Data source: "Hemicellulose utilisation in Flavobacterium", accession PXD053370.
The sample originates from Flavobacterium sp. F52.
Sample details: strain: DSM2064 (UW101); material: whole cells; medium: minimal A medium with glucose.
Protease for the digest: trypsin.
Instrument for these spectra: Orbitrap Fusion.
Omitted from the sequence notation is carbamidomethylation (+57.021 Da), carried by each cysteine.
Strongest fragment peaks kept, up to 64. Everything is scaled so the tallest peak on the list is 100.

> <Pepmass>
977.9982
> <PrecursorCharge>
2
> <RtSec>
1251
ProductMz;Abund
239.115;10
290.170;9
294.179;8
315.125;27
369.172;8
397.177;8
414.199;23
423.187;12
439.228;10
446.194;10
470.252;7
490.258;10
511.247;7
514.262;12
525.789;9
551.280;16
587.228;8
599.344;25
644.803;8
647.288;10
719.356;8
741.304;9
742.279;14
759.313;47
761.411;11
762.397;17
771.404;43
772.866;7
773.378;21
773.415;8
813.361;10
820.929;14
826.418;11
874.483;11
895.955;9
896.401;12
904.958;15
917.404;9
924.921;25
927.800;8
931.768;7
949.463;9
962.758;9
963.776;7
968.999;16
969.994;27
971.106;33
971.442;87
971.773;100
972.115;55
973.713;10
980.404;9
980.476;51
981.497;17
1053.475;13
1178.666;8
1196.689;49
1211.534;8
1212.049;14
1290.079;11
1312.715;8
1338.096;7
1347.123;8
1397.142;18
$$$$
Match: ANEVTEDPPKIEELKDK
Confidence: 90%
Formula: C84H139N21O32
Calculated monoisotopic mass: 1953.9895 Da
Mass error: -3.9 ppm
Bonds covered: 6 of 16
Neutral mass: 1953.982 Da
Order taken from the database: A1-E3, T5-D7, P8-K10, E12-D16
Peaks accounted for: b3 315.13 | b4-17 397.18 | b4 414.20 | b7-18 741.30 | b7-17 742.28 | b7 759.31 | y6 761.41 | y13-18(2+) 762.40 | y13(2+) 771.40 | y14(2+) 820.93 | y7 874.48 | b16-18(2+) 895.96 | b16(2+) 904.96 | precursor-18(2+) 969.00 | y10-18 1178.67 | y10 1196.69